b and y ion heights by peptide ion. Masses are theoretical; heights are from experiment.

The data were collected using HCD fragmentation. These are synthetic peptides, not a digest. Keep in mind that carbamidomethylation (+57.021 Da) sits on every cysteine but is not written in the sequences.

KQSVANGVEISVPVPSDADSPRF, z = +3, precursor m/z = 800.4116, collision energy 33
166.086	23	y1
257.161	3	b2
343.185	6	b7++
392.719	7	b8++
419.240	9	y3
443.261	6	b4
457.241	10	b9++
496.228	68	y9++
506.272	45	y4
513.783	3	b10++
514.298	9	b5
557.299	4	b11++
594.288	4	y11++
621.299	9	y5
628.341	3	b6
643.822	3	y12++
685.363	20	b7
687.338	3	y13++
692.336	26	y6
784.431	35	b8
807.363	13	y7
894.395	22	y8
913.474	35	b9
991.448	81	y9
1026.558	6	b10
1113.590	7	b11
1187.569	100	y11
1212.658	7	b12

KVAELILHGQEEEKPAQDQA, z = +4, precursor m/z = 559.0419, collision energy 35
218.114	22	y2
228.171	50	b2
299.208	17	b3
333.140	6	y3
428.250	44	b4
452.784	33	b8++
481.295	28	b9++
541.334	67	b5
545.324	78	b10++
567.977	6	b15+++
591.656	83	b16+++
609.846	100	b11++
654.419	33	b6
669.332	17	y18+++
672.685	72	b18+++
674.367	56	b12++
738.888	89	b13++
767.503	33	b7
802.936	17	b14++
886.427	11	y8
903.455	17	y16++
904.561	11	b8
961.583	11	b9

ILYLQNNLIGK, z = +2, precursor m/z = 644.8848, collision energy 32
147.113	10	y1
204.134	41	y2
227.175	64	b2
317.218	16	y3
390.239	24	b3
430.302	4	y4
450.269	4	y8++
531.801	4	y9++
544.345	5	y5
658.388	28	y6
786.447	57	y7
859.467	10	b7
899.531	50	y8
972.551	3	b8
1062.594	100	y9
1175.678	13	y10

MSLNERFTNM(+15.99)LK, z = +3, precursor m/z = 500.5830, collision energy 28
147.113	4	y1
219.080	5	b2
260.197	2	y2
463.250	1	y7++
527.771	3	y8++
584.793	14	y9++
641.335	33	y10++
684.851	100	y11++
769.391	1	y6

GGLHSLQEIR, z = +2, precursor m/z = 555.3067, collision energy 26
175.119	12	y1
288.203	42	y2
365.193	35	b4
417.246	5	y3
441.743	100	y7++
452.225	13	b5
498.285	14	y8++
545.304	14	y4
565.309	8	b6
658.388	22	y5
693.368	5	b7
745.420	84	y6
822.410	27	b8
882.479	18	y7
935.495	6	b9